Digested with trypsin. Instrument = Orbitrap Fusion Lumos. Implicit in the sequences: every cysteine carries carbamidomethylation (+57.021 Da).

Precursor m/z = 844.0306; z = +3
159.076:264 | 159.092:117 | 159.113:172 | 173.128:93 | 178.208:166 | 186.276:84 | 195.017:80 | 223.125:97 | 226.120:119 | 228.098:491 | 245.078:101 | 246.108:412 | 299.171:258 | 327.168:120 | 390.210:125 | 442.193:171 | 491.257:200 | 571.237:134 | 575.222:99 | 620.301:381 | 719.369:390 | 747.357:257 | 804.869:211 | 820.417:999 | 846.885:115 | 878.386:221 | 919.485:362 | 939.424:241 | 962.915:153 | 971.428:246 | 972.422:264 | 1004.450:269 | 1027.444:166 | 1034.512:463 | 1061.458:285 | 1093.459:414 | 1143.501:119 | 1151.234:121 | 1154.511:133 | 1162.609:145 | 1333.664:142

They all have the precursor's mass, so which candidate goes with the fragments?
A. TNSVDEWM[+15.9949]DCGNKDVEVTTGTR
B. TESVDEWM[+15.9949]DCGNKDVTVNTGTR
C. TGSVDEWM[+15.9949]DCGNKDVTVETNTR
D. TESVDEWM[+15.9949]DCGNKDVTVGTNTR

Answer C: TGSVDEWM[+15.9949]DCGNKDVTVETNTR.

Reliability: 99%
Identified fragments:
m/z 159.076: b2
m/z 159.092: imm(W)
m/z 228.098: b3-H2O
m/z 245.078: int(DE)
m/z 246.108: b3
m/z 327.168: b4-H2O
m/z 390.210: y3
m/z 442.193: b5-H2O
m/z 491.257: y4
m/z 571.237: b6-H2O
m/z 620.301: y5
m/z 719.369: y6
m/z 747.357: y13^2
m/z 804.869: y14^2
m/z 820.417: y7
m/z 878.386: y15^2
m/z 919.485: y8
m/z 939.424: y16-CH4SO^2
m/z 962.915: y16-NH3^2
m/z 971.428: y16^2
m/z 1034.512: y9
m/z 1061.458: y18-CH4SO^2
m/z 1093.459: y18^2
m/z 1162.609: y10
m/z 1333.664: y12